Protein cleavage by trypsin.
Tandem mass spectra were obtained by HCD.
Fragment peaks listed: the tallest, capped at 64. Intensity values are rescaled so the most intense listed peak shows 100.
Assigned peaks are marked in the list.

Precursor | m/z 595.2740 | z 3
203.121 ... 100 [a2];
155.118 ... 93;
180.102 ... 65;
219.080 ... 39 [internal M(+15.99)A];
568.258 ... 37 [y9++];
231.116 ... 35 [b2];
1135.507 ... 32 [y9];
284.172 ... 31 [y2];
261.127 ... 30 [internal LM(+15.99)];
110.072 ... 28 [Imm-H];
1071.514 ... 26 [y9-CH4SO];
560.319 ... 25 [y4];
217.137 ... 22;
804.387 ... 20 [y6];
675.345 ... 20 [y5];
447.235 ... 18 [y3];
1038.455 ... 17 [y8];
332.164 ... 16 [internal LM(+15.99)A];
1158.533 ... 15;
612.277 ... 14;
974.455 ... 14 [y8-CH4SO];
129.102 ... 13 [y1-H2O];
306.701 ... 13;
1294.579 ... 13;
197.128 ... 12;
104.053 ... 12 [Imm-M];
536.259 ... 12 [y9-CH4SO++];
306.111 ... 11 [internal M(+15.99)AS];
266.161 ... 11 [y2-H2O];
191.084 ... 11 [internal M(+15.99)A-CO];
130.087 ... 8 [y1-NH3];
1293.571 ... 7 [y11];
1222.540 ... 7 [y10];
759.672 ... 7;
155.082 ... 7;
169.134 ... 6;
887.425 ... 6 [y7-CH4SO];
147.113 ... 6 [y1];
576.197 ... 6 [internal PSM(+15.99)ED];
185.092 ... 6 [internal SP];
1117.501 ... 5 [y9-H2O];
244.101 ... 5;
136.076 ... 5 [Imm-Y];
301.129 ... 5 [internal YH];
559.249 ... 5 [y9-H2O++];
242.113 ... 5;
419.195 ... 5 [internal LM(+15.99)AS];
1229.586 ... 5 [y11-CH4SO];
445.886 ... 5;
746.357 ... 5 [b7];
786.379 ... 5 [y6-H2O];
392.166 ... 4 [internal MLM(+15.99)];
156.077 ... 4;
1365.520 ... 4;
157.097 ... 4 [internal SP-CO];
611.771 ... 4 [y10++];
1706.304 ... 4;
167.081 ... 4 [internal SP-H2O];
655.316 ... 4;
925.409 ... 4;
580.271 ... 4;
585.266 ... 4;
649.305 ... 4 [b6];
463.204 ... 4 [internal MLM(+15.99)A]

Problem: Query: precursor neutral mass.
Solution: 1782.800 Da, where the mass equals 3 times (m/z − 1.00728).

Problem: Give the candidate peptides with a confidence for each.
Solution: VMLM(+15.99)ASPSM(+15.99)EDLYHK (confidence 0.98)

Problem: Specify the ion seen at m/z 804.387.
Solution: The peak at m/z 804.387 comes from y6, that is, the last 6 residues (EDLYHK), charge 1+.

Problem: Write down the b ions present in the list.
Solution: b2, b6 and b7.

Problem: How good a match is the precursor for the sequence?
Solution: m/z (calc) = 595.2736; error = +0.6 ppm.

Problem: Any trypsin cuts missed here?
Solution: None were missed.